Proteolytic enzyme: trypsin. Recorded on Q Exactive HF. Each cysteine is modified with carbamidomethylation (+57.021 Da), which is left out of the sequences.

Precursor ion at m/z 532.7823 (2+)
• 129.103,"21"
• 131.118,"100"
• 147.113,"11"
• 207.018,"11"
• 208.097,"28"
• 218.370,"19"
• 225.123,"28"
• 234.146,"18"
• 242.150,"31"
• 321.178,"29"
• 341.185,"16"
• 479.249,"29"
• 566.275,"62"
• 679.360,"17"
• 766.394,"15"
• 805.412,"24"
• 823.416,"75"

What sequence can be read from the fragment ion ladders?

The precursor ion at m/z 532.7823 carries charge 2+, so its neutral mass is 1063.550 Da.

y series | from C-terminus | start H2O + H+ (19.018):
y1 147.113: +128.095 = K
y2 234.146: +87.033 = S
y3 321.178: +87.032 = S
y5 479.249: +158.071 = a gap, perhaps A + S, or G + T
y6 566.275: +87.026 = S
y7 679.360: +113.085 = L/I
y8 766.394: +87.034 = S
y9 823.416: +57.022 = G
What is left from the last y ion to MH+: 241.14 = a gap, perhaps L/I + Q

Result: {241.14}GSLS{158.071}SSK, incomplete where a mass is shown. Read L as L or I.

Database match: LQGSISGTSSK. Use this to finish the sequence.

The gap of 241.14 is LQ, calculated 241.143.
The gap of 158.071 is GT, calculated 158.069.
Its calculated mass is 1063.551 Da, and the precursor gives 1063.550.

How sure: 99%
Peak labels: 823.42: y9, 566.28: y6, 242.15: b2, 479.25: y5, 321.18: y3, 225.12: b2-NH3, 805.41: y9-H2O, 129.10: y1-H2O, 234.15: y2, 679.36: y7, 766.39: y8, 147.11: y1